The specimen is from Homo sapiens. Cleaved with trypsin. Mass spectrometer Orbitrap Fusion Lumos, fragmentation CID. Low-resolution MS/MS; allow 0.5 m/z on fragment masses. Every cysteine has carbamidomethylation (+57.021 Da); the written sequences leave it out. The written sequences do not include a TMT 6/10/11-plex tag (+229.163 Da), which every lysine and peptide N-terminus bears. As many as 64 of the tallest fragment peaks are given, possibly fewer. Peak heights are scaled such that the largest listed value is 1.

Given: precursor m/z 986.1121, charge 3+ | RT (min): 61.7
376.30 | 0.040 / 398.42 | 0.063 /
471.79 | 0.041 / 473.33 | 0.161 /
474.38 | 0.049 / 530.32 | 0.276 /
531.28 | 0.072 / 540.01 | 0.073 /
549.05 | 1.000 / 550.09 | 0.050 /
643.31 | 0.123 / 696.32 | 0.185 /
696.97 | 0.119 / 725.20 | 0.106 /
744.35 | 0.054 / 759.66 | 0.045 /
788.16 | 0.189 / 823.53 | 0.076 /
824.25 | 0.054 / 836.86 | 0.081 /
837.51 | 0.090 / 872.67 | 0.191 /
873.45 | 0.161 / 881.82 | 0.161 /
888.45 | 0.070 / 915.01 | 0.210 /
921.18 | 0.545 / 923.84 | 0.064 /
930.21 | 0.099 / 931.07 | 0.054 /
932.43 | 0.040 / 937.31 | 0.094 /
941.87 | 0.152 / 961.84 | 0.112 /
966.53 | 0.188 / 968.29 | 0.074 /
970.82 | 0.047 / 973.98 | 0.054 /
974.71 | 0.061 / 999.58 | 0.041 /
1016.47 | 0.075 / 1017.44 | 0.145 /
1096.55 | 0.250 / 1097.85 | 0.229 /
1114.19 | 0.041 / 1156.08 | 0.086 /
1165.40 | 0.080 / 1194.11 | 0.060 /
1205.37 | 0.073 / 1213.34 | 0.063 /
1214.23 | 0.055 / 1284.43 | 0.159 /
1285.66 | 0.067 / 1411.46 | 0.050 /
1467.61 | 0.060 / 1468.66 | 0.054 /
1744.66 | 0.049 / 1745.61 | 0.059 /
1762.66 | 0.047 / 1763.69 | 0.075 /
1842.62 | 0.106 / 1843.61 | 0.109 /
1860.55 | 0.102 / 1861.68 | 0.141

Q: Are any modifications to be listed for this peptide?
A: Yes. Mods: phosphorylation on S5 and phosphorylation on S11.

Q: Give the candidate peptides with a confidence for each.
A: DEEQS(ph)EADAGS(ph)GPPTPGPTTLGPK
Assignment confidence: 95%

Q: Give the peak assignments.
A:
m/z 376.30: y1
m/z 471.79: y7^2
m/z 473.33: y2
m/z 474.38: y2 M+1
m/z 530.32: y3
m/z 531.28: y3 M+1
m/z 549.05: y9^2
m/z 643.31: y4
m/z 696.32: y12^2
m/z 725.20: y13^2
m/z 744.35: y5
m/z 759.66: y14-H3PO4^2
m/z 788.16: y15-H3PO4^2
m/z 823.53: y16-H3PO4^2
m/z 836.86: y15^2
m/z 872.67: y16^2
m/z 881.82: b15-H3PO4^2
m/z 930.21: y17^2 or b16-H3PO4^2
m/z 999.58: y8
m/z 1096.55: y9
m/z 1097.85: b19-H2O^2
m/z 1165.40: b21-H3PO4^2
m/z 1213.34: b8
m/z 1214.23: b8 M+1
m/z 1284.43: b9
m/z 1467.61: b12-H3PO4
m/z 1468.66: b12-H3PO4 M+1
m/z 1762.66: b15-H3PO4
m/z 1842.62: b15-H2O
m/z 1843.61: b15-H2O M+1
m/z 1860.55: b15
m/z 1861.68: b15 M+1

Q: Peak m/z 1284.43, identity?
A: m/z: 1284.43 | Ion: b9 | Description: the first 9 residues (DEEQSEADA), charge 1+

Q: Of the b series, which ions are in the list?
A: b8, b9 and b15.

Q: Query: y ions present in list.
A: y1, y2, y3, y4, y5, y7, y8, y9, y12, y13, y15 and y16.